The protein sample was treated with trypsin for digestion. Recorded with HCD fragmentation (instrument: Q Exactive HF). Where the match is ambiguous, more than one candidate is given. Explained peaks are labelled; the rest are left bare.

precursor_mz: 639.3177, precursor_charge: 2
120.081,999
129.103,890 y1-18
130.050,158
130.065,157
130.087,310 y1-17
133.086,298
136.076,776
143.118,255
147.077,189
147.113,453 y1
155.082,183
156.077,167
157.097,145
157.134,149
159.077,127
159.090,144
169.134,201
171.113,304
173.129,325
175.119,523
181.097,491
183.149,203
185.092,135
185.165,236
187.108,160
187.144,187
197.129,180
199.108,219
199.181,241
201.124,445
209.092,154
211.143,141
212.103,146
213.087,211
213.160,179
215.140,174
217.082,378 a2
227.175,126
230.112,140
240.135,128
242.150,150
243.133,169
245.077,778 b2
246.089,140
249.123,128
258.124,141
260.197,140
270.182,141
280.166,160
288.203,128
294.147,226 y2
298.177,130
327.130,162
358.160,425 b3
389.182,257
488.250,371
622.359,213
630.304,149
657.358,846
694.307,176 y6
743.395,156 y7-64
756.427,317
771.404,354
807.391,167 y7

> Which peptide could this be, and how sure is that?
1. DELLIGDVEM[Oxidation]K - 0.99